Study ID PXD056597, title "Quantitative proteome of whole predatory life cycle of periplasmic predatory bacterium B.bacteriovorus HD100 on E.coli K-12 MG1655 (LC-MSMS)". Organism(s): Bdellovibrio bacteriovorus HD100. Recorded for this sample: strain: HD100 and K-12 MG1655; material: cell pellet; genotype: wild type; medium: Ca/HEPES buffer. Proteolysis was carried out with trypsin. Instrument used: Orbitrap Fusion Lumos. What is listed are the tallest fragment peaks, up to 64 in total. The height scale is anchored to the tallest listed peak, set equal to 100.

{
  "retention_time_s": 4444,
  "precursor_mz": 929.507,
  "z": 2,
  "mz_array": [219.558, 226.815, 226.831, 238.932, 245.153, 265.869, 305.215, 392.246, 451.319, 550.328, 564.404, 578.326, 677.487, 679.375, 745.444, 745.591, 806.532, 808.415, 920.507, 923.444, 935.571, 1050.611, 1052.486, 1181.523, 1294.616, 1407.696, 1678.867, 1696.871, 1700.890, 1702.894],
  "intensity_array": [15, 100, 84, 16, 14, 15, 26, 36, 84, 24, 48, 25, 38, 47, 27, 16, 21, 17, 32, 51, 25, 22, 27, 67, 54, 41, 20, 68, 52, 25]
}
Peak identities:
cleaved tag: 305.22
b1: 392.25
y1: 451.32
a2: 550.33
y2: 564.40
b2: 578.33
y3: 677.49
b3: 679.38
y4: 806.53
b4: 808.42
prec-H2O²⁺: 920.51
b5: 923.44
y5: 935.57
y6: 1050.61
b6: 1052.49
b7: 1181.52
b8: 1294.62
b9: 1407.70
Top hit: (tmtpro)-SWTEDEELLK(tmtpro) (confidence 0.99)
Modified residues: a TMTpro tag on the N-terminus and a TMTpro tag on K10
Chemical formula: C71[13C]14H134N14[15N]4O27
Calculated monoisotopic mass: 1857.0017 Da
Matched intensity: 60%
Source protein: Probable GTP-binding protein EngB (engB, Q6MPP2)
Protein positions: 125-134
Taxon: Bdellovibrio bacteriovorus
Measured neutral mass: 1856.999 Da